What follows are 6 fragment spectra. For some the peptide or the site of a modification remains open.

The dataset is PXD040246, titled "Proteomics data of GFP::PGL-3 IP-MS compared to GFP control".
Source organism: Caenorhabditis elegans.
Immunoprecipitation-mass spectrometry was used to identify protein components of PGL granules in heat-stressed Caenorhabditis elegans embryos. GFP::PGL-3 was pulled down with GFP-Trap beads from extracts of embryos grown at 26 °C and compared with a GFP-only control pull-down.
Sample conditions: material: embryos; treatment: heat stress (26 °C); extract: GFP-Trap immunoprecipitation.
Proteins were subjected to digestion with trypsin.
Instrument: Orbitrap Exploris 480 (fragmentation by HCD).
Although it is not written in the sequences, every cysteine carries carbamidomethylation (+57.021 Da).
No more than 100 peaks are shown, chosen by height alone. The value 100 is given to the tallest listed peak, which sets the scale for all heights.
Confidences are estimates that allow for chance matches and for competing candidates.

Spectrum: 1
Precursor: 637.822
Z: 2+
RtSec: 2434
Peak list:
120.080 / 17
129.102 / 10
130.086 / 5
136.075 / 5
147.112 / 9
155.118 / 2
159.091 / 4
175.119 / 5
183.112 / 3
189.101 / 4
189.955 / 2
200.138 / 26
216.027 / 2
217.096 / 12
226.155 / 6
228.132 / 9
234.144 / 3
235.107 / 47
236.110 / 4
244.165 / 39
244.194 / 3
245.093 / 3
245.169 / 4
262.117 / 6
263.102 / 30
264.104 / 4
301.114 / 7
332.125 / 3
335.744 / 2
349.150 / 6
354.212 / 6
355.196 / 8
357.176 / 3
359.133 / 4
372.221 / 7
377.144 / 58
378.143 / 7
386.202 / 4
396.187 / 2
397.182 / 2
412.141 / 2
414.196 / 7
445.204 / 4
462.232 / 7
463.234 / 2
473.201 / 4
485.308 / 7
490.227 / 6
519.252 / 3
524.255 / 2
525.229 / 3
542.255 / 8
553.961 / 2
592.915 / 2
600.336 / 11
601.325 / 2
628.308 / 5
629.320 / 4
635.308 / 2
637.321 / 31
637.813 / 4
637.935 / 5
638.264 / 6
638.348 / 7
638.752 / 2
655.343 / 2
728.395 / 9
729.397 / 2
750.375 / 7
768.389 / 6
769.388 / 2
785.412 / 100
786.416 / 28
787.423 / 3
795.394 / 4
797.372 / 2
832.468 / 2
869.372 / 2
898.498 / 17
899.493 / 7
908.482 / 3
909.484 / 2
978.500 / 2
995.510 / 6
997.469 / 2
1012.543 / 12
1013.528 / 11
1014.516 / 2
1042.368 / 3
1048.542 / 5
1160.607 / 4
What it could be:
- N[+0.9840]FNIGQDIQPK (0.90)
- NFN[+0.9840]IGQDIQPK (0.05)
Fragment assignments (best match): 120.080 F immonium | 129.102 y(1)-H2O | 130.086 y(1)-NH3 | 147.112 y(1) | 200.138 int(NI-CO) | 226.155 y(2)-H2O | 228.132 int(NI) | 235.107 a(2) | 236.110 a(2) iso1 | 244.165 y(2) | 245.093 b(2)-H2O | 245.169 y(2) iso1 | 262.117 int(FN) | 263.102 b(2) | 264.104 b(2) iso1 | 301.114 int(GQD) | 349.150 a(3) | 354.212 y(3)-H2O | 355.196 y(3)-NH3 | 357.176 int(QDI) | 359.133 b(3)-H2O | 372.221 y(3) | 377.144 b(3) | 414.196 int(IGQD) | 462.232 a(4) | 463.234 a(4) iso1 | 473.201 b(4)-NH3 | 485.308 y(4) | 490.227 b(4) | 600.336 y(5) | 728.395 y(6) | 729.397 y(6) iso1 | 768.389 y(7)-NH3 | 769.388 y(7)-NH3 iso1 | 785.412 y(7) | 786.416 y(7) iso1 | 787.423 y(7) iso2 | 898.498 y(8) | 995.510 y(9)-NH3 | 1012.543 y(9)

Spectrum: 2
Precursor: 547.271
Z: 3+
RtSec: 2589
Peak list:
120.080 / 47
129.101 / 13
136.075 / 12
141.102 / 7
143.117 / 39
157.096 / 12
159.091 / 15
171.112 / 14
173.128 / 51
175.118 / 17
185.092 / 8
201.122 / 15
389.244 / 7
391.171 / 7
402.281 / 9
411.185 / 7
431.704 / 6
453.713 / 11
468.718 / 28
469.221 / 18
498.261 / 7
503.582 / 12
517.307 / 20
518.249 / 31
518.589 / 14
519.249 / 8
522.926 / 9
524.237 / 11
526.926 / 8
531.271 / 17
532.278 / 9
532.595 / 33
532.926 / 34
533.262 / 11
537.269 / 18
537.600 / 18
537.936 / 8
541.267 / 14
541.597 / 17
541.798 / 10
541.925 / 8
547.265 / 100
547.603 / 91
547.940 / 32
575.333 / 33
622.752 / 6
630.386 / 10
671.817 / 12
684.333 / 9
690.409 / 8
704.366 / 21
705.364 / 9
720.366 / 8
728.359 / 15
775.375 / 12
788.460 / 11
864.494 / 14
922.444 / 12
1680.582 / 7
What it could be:
- SPILEETKEWTLR with a calcium ion in place of two protons (+37.947 Da) (unlocalised) (0.90)
Fragment assignments: 157.096 a(2) | 159.091 W immonium | 175.118 y(1) | 185.092 b(2) | 389.244 y(3) | 468.718 b(8)++ | 469.221 b(8)++ iso1 | 524.237 b(9)-H2O++ | 541.267 precursor-H2O+++ | 541.597 precursor-NH3+++ | 547.265 precursor+++ | 547.603 precursor+++ iso1 | 547.940 precursor+++ iso2 | 575.333 y(4) | 671.817 y(10)++ | 704.366 y(5) | 705.364 y(5) iso1 | 728.359 y(11)++

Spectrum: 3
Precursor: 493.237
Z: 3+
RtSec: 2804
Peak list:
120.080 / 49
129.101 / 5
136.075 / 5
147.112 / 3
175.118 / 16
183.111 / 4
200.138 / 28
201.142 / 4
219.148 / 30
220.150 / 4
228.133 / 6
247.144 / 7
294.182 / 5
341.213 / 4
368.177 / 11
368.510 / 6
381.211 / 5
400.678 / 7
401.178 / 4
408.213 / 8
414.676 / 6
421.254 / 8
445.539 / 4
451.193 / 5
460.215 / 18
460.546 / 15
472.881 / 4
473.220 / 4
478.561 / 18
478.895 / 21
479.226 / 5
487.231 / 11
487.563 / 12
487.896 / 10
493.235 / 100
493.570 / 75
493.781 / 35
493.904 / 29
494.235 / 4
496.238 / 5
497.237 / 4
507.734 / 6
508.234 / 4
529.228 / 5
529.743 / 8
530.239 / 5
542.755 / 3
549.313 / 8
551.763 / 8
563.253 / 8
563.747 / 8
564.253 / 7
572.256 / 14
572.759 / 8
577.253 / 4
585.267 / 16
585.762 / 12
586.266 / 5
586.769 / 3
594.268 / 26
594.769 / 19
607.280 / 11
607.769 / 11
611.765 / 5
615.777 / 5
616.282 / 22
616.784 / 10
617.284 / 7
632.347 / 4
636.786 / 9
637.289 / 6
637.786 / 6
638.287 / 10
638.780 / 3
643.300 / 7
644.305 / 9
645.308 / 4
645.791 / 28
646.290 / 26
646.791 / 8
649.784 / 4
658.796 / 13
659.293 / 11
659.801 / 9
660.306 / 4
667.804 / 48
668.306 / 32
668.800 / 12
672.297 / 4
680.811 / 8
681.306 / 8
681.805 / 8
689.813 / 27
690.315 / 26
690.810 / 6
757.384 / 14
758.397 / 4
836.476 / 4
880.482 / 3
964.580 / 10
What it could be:
- VFEALTETQFVR with a calcium ion in place of two protons (+37.947 Da); the site is not settled (0.90)
Fragment assignments: 120.080 F immonium | 175.118 y(1) | 219.148 a(2) | 220.150 a(2) iso1 | 247.144 b(2) | 368.177 y(9)+++ | 368.510 y(9)+++ iso1 | 421.254 y(3) | 451.193 y(7)-NH3++ | 460.215 y(11)+++ | 460.546 y(11)+++ iso1 | 487.231 precursor-H2O+++ | 487.563 precursor-NH3+++ | 487.896 precursor-NH3+++ iso1 | 493.235 precursor+++ | 493.570 precursor+++ iso1 | 493.904 precursor+++ iso2 | 494.235 precursor+++ iso3 | 507.734 y(8)-NH3++ | 508.234 y(8)-NH3++ iso1 | 542.755 y(9)-H2O++ | 549.313 y(4) | 551.763 y(9)++ | 607.280 y(10)-H2O++ | 607.769 y(10)-NH3++ | 616.282 y(10)++ | 616.784 y(10)++ iso1 | 617.284 y(10)++ iso2 | 632.347 y(5)-H2O | 680.811 y(11)-H2O++ | 689.813 y(11)++ | 690.315 y(11)++ iso1

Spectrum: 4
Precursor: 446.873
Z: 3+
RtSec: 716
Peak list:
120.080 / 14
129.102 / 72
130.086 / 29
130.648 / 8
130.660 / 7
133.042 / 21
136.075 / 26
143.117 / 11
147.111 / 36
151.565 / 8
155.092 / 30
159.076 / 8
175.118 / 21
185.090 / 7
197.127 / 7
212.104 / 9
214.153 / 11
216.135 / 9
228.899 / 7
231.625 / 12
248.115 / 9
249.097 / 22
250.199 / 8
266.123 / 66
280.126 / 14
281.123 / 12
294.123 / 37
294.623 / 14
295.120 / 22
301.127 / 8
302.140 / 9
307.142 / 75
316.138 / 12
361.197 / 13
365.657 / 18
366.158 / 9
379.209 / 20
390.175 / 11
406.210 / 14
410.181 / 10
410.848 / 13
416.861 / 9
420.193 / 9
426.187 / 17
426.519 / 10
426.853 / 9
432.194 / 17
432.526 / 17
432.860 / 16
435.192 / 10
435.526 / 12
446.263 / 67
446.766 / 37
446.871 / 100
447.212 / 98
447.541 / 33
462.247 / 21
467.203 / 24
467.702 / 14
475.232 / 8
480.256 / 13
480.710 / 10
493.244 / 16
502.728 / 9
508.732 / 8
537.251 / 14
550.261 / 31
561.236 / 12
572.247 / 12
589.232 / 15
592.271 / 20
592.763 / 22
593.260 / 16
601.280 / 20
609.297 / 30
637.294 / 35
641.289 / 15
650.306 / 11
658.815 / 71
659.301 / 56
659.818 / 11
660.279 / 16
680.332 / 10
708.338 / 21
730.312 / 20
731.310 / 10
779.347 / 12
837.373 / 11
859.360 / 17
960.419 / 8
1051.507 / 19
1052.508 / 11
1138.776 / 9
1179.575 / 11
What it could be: unassigned

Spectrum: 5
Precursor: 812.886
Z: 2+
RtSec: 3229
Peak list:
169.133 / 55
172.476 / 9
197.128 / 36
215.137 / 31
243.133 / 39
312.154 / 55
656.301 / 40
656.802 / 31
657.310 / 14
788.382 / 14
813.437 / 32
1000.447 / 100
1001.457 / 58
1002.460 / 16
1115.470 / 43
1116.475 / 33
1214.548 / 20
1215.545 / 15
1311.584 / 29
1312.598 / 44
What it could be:
- ELAPVDPDW[+15.9949]FYTR (0.70)
- none of these (0.30)
Fragment assignments: 169.133 int(PV-CO) | 197.128 int(PV) | 215.137 a(2) | 243.133 b(2) | 312.154 int(PVD) | 656.301 y(10)++ | 656.802 y(10)++ iso1 | 788.382 y(5) | 1000.447 y(7) | 1001.457 y(7) iso1 | 1002.460 y(7) iso2 | 1115.470 y(8) | 1116.475 y(8) iso1 | 1214.548 y(9) | 1215.545 y(9) iso1 | 1311.584 y(10) | 1312.598 y(10) iso1

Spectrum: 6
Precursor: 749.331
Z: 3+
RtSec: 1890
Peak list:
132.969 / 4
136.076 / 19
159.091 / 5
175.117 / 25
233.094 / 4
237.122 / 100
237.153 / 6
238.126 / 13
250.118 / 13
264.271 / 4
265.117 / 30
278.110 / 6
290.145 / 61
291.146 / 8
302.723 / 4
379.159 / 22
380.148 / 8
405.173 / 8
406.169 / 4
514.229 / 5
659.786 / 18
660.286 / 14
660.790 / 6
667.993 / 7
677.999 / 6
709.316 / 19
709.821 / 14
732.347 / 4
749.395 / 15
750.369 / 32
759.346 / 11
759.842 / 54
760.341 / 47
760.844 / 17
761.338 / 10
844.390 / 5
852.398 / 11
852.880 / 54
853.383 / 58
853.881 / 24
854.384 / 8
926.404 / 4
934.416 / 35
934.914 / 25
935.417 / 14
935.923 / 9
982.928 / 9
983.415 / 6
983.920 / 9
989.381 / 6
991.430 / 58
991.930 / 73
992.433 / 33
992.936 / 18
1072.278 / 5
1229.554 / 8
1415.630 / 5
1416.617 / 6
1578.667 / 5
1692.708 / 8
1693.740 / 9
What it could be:
- TYNYWTVSSRPENNEN[+0.9840]DR (0.98)
Fragment assignments: 136.076 Y immonium | 159.091 W immonium | 175.117 y(1) | 237.122 a(2) | 238.126 a(2) iso1 | 250.118 int(YN-CO) | 265.117 b(2) | 278.110 int(YN) | 290.145 y(2) | 291.146 y(2) iso1 | 379.159 b(3) | 405.173 y(3) | 659.786 y(11)++ | 660.286 y(11)++ iso1 | 660.790 y(11)++ iso2 | 709.316 y(12)++ | 709.821 y(12)++ iso1 | 759.842 y(13)++ | 760.341 y(13)++ iso1 | 760.844 y(13)++ iso2 | 852.880 y(14)++ | 853.383 y(14)++ iso1 | 853.881 y(14)++ iso2 | 854.384 y(14)++ iso3 | 934.416 y(15)++ | 934.914 y(15)++ iso1 | 935.417 y(15)++ iso2 | 935.923 y(15)++ iso3 | 982.928 y(16)-NH3++ | 991.430 y(16)++ | 991.930 y(16)++ iso1 | 992.433 y(16)++ iso2 | 992.936 y(16)++ iso3